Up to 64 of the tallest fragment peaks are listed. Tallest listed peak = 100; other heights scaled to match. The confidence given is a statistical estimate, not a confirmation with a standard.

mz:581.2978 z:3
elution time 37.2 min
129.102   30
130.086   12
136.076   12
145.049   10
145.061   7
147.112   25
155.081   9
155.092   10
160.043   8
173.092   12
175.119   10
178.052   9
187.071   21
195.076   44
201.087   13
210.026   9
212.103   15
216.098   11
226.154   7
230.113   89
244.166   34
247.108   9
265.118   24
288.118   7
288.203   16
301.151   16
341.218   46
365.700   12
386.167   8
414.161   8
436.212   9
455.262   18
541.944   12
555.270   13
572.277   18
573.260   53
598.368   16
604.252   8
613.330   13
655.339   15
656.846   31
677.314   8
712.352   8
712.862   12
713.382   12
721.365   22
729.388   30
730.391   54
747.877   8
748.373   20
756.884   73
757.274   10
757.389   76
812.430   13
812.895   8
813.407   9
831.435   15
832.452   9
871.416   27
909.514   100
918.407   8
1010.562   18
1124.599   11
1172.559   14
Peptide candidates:
1. TQAESTNTPVDRTPPK (prob. 0.99)
Mods: none
Calculated mass: 1740.8642 Da
Bond coverage: 11 of 15
Observed mass: 1740.872 Da
Order not fixed by the main ion series: T1-Q2, P9-D11, R12-T13
Fragment annotation:
129.102   30 = y1-H2O
130.086   12 = y1-NH3
136.076   12 = none
145.049   10 = none
145.061   7 = none
147.112   25 = y1
155.081   9 = none
155.092   10 = none
160.043   8 = none
173.092   12 = internal-AE-CO
175.119   10 = none
178.052   9 = none
187.071   21 = none
195.076   44 = none
201.087   13 = internal-AE
210.026   9 = none
212.103   15 = b2-H2O
216.098   11 = internal-TN
226.154   7 = y2-H2O
230.113   89 = b2
244.166   34 = y2
247.108   9 = none
265.118   24 = none
288.118   7 = internal-AES
288.203   16 = none
301.151   16 = b3
341.218   46 = y3
365.700   12 = none
386.167   8 = none
414.161   8 = none
436.212   9 = none
455.262   18 = y8^2
541.944   12 = none
555.270   13 = none
572.277   18 = none
573.260   53 = none
598.368   16 = y5
604.252   8 = none
613.330   13 = y11^2
655.339   15 = none
656.846   31 = y12^2
677.314   8 = none
712.352   8 = none
712.862   12 = none
713.382   12 = none
721.365   22 = y13^2
729.388   30 = none
730.391   54 = none
747.877   8 = y14-H2O^2
748.373   20 = y14-NH3^2
756.884   73 = y14^2
757.274   10 = none
757.389   76 = y14^2 13C
812.430   13 = none
812.895   8 = none
813.407   9 = none
831.435   15 = none
832.452   9 = none
871.416   27 = none
909.514   100 = y8
918.407   8 = none
1010.562   18 = y9
1124.599   11 = y10
1172.559   14 = none

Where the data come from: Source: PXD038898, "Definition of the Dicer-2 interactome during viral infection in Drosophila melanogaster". Species: Drosophila melanogaster. Whole flies lysed, anti-GFP immunoprecipitation (uMACS), methanol/ammonium acetate precipitation, reduction-alkylation, trypsin digestion; nanoLC C18 reversed-phase, Q Exactive Plus, positive mode DDA, HCD; spectral counting. Recorded for this sample: material: whole adult flies; extract: anti-GFP immunoprecipitate. Protease used: trypsin.